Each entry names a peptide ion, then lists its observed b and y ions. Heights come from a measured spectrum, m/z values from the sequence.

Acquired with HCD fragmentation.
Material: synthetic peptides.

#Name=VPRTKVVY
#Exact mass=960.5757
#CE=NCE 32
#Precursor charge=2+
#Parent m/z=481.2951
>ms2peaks
182.08 29 y1
281.15 25 y2
291.69 7 b5(2+)
341.22 48 b6(2+)
353.23 3 b3
390.76 48 b7(2+)
431.76 11 y7(2+)
454.28 1 b4
582.37 44 b5
681.44 100 b6
765.46 3 y6
780.51 16 b7
862.51 14 y7

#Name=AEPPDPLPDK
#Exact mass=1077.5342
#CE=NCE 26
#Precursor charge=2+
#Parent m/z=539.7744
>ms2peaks
147.11 1 y1
201.09 7 b2
359.19 2 y3
391.21 2 y7(2+)
439.73 100 y8(2+)
569.33 3 y5
781.41 5 y7
878.46 14 y8

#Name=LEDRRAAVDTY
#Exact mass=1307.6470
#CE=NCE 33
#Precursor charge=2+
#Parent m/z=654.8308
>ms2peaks
182.08 6 y1
243.13 2 b2
283.13 6 y2
335.69 3 b5(2+)
398.20 1 y7(2+)
406.72 2 b7(2+)
456.26 3 b8(2+)
476.25 29 y8(2+)
513.77 100 b9(2+)
514.26 32 b4
533.77 19 y9(2+)
564.29 4 b10(2+)
598.29 1 y10(2+)
670.36 2 b5
795.40 9 y7